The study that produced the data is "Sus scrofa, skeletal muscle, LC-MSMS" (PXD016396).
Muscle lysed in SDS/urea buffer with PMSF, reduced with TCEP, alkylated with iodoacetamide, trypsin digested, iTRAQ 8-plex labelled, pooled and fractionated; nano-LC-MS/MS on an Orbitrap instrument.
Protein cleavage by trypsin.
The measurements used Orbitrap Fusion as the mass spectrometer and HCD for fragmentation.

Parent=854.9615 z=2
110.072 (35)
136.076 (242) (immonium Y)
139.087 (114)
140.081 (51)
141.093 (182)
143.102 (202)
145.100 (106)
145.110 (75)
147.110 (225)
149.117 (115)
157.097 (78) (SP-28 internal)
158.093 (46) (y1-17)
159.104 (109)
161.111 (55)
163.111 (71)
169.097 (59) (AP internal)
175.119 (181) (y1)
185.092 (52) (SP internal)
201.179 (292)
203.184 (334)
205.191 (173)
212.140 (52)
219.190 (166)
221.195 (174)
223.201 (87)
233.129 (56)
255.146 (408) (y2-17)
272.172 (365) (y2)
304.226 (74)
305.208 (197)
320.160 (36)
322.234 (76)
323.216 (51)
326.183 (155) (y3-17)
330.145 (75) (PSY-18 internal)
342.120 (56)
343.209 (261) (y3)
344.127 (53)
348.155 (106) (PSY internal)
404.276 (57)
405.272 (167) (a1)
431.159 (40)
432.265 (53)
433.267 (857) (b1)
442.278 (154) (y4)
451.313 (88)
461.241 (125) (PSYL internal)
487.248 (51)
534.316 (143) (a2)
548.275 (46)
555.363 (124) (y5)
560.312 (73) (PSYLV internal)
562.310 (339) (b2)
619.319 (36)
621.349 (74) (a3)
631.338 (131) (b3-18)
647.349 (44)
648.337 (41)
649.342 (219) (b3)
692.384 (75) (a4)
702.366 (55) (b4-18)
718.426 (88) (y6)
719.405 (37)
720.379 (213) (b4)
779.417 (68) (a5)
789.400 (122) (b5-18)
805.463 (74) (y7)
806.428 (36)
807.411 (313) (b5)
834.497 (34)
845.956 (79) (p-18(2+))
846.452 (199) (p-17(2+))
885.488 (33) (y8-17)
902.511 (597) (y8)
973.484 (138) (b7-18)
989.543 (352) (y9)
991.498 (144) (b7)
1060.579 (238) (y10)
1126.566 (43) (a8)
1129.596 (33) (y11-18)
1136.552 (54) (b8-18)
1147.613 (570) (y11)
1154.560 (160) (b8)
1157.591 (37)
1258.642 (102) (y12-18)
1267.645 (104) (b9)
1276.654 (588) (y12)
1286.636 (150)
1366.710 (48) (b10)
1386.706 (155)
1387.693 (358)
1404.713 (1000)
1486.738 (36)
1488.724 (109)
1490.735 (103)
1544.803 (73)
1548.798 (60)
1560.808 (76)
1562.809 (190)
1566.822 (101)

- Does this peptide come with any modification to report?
  Yes. To be listed: an iTRAQ 8-plex tag on the N-terminus.

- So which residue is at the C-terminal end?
  Arginine, i.e. R.

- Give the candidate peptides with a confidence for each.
  [iTRAQ8plex]-QESASPSYLVAPR
Match probability: 99%

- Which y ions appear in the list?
  y1, y2, y3, y4, y5, y6, y7, y8, y9, y10, y11 and y12.

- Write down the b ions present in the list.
  b1, b2, b3, b4, b5, b7, b8, b9 and b10.

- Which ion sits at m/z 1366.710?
  The ion b10 accounts for m/z 1366.710: the first 10 residues (QESASPSYLV), charge 1+.